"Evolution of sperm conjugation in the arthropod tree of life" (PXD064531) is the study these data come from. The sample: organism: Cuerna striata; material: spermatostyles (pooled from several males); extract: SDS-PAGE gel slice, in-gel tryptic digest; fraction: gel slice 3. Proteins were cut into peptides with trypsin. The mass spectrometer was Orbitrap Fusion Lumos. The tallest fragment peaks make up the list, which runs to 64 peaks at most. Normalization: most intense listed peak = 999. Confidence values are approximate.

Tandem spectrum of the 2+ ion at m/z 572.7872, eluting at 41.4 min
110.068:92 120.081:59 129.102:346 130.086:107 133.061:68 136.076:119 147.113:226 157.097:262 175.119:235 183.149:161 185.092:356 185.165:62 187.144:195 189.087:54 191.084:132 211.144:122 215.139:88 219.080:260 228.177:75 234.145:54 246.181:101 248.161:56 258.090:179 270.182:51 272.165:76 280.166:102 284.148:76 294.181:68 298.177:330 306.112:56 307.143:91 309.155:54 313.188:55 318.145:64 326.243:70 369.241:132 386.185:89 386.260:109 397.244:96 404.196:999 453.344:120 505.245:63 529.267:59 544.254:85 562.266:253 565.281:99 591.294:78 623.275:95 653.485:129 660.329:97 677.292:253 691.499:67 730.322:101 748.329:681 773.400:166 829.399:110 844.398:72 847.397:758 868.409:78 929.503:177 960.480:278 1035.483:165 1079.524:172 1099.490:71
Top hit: SPIVADGTPC(cam)K
Confidence: very strong, 99%
Modifications: carbamidomethylation on C10
Theoretical neutral mass: 1143.5594 Da
Intensity explained: 60%
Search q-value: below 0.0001
Observed mass: 1143.560 Da
Peak identities: 129.10 y1-H2O; 130.09 y1-NH3; 147.11 y1; 157.10 a2; 183.15 internal PI-CO; 185.09 b2; 211.14 internal PI; 258.09 internal PC(cam); 270.18 a3; 280.17 b3-H2O; 298.18 b3; 307.14 y2; 386.19 y3-H2O; 397.24 b4; 404.20 y3; 505.25 y4; 529.27 y10^2; 544.25 y5-H2O; 562.27 y5; 677.29 y6; 730.32 y7-H2O; 748.33 y7; 847.40 y8; 960.48 y9